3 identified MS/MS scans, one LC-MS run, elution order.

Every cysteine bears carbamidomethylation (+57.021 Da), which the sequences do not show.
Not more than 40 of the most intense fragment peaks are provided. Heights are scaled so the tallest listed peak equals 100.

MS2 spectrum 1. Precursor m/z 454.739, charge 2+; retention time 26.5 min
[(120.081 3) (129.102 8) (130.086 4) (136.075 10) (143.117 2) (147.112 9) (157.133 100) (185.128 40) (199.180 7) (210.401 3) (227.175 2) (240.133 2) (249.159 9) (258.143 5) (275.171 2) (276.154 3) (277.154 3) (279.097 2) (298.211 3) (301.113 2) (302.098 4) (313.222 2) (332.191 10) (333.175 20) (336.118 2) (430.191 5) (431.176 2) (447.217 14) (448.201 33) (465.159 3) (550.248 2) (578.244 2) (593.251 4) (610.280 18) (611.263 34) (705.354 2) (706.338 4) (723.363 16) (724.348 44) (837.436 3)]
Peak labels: 147.11 y1 +K, 276.15 y2 +Q[+0.9840], 333.18 y3 +G, 448.20 y4 +D, 611.26 y5 +Y, 724.35 y6 +L, 837.44 y7 +L, 185.13 b2 +AL, 298.21 b3 +L, 129.10 y1-H2O, 130.09 y1-NH3, 258.14 y2-H2O, 430.19 y4-H2O, 431.18 y4-NH3, 593.25 y5-H2O, 706.34 y6-H2O, 157.13 a2, 199.18 internal LL-CO, 227.18 internal LL, 249.16 internal LY-CO, 277.15 internal LY, 279.10 internal YD, 302.10 internal DGQ[+0.9840], 336.12 internal YDG, 465.16 internal YDGQ[+0.9840], 136.08 Imm-Y
Top hit: ALLYDGQ[+0.9840]K
Est. probability: 0.95
Elemental formula: C41H65N9O14

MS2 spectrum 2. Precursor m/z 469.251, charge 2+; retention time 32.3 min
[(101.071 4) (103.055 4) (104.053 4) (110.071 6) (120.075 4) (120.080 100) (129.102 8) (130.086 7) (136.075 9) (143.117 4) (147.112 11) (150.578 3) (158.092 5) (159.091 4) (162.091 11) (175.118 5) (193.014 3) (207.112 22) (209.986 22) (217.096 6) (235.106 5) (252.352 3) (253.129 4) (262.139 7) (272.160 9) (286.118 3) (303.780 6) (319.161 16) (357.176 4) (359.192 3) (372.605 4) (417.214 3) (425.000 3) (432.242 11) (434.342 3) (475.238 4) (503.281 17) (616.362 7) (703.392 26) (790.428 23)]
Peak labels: 147.11 y1 +K, 262.14 y2 +D, 319.16 y3 +G, 432.24 y4 +L, 503.28 y5 +A, 616.36 y6 +L, 703.39 y7 +S, 790.43 y8 +S, 235.11 b2 +FS, 129.10 y1-H2O, 130.09 y1-NH3, 217.10 b2-H2O, 417.21 b4-H2O, 207.11 a2, 272.16 internal SLA, 357.18 internal ALGD, 359.19 internal SSLA, 120.08 Imm-F
Top hit: FSSLALGDK
Est. probability: 0.99
Elemental formula: C42H68N10O14

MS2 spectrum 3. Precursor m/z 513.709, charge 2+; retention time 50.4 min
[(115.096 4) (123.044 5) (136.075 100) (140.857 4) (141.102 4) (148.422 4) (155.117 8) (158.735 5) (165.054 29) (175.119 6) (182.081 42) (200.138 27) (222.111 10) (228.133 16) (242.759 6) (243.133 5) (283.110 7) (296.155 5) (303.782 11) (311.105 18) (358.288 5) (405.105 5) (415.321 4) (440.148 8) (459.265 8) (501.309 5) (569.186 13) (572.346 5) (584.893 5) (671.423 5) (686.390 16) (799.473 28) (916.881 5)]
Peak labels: 182.08 y1 +Y, 311.11 b2 +M[+15.9949]Y, 440.15 b3 +E, 569.19 b4 +E, 283.11 a2, 243.13 internal EL, 136.08 Imm-Y
Top hit: M[+15.9949]YEELYY
Est. probability: 0.98
Elemental formula: C48H63N7O16S

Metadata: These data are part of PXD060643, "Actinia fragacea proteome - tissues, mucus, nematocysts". The biological material was derived from Actinia fragacea. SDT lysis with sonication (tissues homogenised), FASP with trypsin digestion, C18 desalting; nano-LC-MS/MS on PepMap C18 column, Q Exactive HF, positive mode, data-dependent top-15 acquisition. The proteins underwent trypsin digestion. Data were collected with HCD fragmentation on Q Exactive HF.